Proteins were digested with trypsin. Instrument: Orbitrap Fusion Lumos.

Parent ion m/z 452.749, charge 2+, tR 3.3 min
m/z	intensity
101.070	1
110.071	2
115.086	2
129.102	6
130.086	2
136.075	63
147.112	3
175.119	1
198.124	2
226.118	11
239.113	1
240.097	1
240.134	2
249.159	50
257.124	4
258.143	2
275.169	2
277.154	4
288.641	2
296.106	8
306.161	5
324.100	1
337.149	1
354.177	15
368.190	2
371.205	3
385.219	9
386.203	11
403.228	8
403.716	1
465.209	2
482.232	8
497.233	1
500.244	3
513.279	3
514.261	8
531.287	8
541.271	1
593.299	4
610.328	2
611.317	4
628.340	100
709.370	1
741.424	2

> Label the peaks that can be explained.
628.340: y5
136.075: immonium Y
249.159: a2
354.177: int. PQQ
226.118: int. PQ
386.203: y3-NH3
385.219: y3-H2O
531.287: y4
482.232: int. PQQQ
403.228: y3
514.261: y4-NH3
129.102: y1-H2O
306.161: y5-NH3(2+)
277.154: b2
257.124: int. QQ
611.317: y5-NH3
513.279: y4-H2O
147.112: y1
741.424: y6
258.143: y2-NH3
198.124: int. PQ-CO
275.169: y2
130.086: y1-NH3
101.070: immonium Q

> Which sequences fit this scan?
YLPQQQK
Assignment confidence: high
Alternatives: none

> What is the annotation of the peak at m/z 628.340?
The m/z 628.340 peak is y5, meaning the last 5 residues (PQQQK), charge 1+.